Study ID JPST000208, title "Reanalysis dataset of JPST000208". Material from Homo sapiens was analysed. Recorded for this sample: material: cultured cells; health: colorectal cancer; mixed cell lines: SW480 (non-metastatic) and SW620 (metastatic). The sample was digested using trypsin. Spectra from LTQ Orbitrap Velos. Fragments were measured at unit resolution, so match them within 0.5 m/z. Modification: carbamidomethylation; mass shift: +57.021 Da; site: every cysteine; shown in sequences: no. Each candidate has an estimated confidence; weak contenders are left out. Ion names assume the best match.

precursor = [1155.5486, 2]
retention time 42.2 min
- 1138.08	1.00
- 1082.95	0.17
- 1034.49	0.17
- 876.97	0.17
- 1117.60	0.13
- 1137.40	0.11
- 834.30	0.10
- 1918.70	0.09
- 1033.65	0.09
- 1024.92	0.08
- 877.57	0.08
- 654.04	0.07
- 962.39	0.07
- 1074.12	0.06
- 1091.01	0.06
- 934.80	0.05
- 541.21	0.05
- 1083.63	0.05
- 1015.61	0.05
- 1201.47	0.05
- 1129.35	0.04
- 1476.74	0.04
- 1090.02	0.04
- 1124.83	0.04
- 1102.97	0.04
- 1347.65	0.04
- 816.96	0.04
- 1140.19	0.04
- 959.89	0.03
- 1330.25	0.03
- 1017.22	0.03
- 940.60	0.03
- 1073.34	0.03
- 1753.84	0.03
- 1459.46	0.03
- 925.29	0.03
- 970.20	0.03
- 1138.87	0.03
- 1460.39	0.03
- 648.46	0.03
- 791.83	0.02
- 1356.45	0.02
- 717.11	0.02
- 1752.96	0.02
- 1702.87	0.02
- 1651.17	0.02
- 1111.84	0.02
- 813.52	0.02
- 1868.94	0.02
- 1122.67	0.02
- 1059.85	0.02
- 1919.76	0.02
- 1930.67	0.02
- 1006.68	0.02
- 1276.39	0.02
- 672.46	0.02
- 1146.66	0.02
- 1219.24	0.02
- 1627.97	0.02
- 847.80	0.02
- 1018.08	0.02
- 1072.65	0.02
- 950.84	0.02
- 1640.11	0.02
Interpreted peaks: b5-NH3 541.21; y6 648.46; b7 or y7 834.30; y15(2+) 876.97; y8 962.39; b9-NH3 1017.22; b9-NH3 iso1 1018.08; b9 1034.49; y10-H2O 1201.47; y12 1347.65; b15-NH3 1702.87; y15 1752.96; y15 iso1 1753.84; b17-NH3 1918.70; b17-NH3 iso1 1919.76
Shortlist: {"QDAQDLYEAGEKKWGTDEVK": "confident, 99%"}
Modifications: none; Molecular formula: C100H152N26O37; Calculated mass: 2309.0812 Da; From protein: Annexin A4 (ANXA4, P09525); Neutral mass: 2309.083 Da; Residues whose order the peaks leave open: Q1-D5, L6-E8, G10-K12, K13-W14, G15-K20